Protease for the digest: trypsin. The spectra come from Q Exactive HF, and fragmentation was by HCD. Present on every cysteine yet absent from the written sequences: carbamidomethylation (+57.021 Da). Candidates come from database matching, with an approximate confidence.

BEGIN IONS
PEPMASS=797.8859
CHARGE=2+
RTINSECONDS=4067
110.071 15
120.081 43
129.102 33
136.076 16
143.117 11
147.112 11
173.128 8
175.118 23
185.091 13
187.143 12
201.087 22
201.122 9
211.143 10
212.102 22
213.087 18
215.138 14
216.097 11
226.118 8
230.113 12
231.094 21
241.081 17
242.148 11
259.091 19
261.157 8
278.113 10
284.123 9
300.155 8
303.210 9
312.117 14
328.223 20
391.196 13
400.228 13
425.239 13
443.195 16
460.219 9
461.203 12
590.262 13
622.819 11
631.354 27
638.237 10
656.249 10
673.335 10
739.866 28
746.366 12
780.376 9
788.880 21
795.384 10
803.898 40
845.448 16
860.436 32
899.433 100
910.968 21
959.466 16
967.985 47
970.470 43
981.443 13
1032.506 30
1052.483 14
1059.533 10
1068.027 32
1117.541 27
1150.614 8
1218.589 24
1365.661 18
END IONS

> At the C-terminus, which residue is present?
That is arginine (R).

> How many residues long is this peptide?
Peptide length = 13 residues.

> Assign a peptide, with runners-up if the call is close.
QTFTFAPESWPQR
Probability: 99%

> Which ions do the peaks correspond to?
[(120.081, "imm(F)"), (175.118, "y1"), (212.102, "b2-H2O"), (213.087, "b2-NH3"), (230.113, "b2"), (400.228, "y3"), (460.219, "b4-H2O"), (461.203, "b4-NH3"), (673.335, "y5"), (788.880, "p-H2O 2+"), (899.433, "y7"), (970.470, "y8"), (1117.541, "y9"), (1218.589, "y10"), (1365.661, "y11")]